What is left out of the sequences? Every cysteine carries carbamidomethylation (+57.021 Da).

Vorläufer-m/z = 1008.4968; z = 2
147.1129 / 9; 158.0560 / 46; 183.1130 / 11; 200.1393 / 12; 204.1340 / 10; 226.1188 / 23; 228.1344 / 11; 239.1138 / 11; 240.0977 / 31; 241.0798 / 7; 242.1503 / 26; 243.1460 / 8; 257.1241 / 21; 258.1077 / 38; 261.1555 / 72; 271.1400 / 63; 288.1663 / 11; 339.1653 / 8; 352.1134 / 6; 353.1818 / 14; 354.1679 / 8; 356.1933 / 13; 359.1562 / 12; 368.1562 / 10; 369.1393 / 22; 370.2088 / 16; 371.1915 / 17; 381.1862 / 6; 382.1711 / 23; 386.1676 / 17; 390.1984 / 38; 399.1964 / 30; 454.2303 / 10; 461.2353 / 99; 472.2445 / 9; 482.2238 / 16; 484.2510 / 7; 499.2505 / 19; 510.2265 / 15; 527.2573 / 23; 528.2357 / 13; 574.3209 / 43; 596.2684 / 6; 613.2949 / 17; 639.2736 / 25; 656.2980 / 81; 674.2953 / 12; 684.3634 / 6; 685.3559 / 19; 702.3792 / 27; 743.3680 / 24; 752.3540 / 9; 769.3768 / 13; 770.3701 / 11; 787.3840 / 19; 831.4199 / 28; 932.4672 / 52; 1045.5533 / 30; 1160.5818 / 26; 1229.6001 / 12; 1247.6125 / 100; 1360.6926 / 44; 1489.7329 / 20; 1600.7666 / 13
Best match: (+43.01)-NLQQEISDLTEQIAEGGK
Certainty: tentative
Neutral mass: 2014.979 Da
Peak assignments: 147.11 = y1, 158.06 = b1, 204.13 = y2, 240.10 = QE-H2O internal, 242.15 = LQ internal, 243.15 = a2, 257.12 = QQ internal, 258.11 = QE internal, 261.16 = y3, 271.14 = b2, 353.18 = QEI-H2O internal, 359.16 = TEQ internal, 368.16 = QQE-H2O internal, 370.21 = LQQ internal, 371.19 = QEI internal, 381.19 = b3-H2O, 382.17 = b3-NH3, 386.17 = QQE internal, 390.20 = y4, 399.20 = b3, 461.24 = y5, 499.25 = LQQE internal, 510.23 = b4-NH3, 527.26 = b4, 574.32 = y6, 639.27 = b5-NH3, 656.30 = b5, 684.36 = y7-H2O, 685.36 = y7-NH3, 702.38 = y7, 752.35 = b6-NH3, 769.38 = b6, 831.42 = y8, 932.47 = y9, 1045.55 = y10, 1160.58 = y11, 1229.60 = y12-H2O, 1247.61 = y12, 1360.69 = y13, 1489.73 = y14, 1600.77 = y15-NH3

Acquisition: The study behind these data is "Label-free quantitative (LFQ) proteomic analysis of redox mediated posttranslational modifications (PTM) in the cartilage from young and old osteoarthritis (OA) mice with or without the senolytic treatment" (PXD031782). The biological material was derived from Mus musculus. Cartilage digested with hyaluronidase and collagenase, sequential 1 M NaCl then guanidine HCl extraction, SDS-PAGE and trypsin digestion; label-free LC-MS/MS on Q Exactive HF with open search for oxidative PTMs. Experimental condition: strain: C57BL/6; material: knee joint cartilage; health: osteoarthritis (anterior cruciate ligament transection). Proteins were digested with trypsin. Analysis was carried out on Q Exactive HF.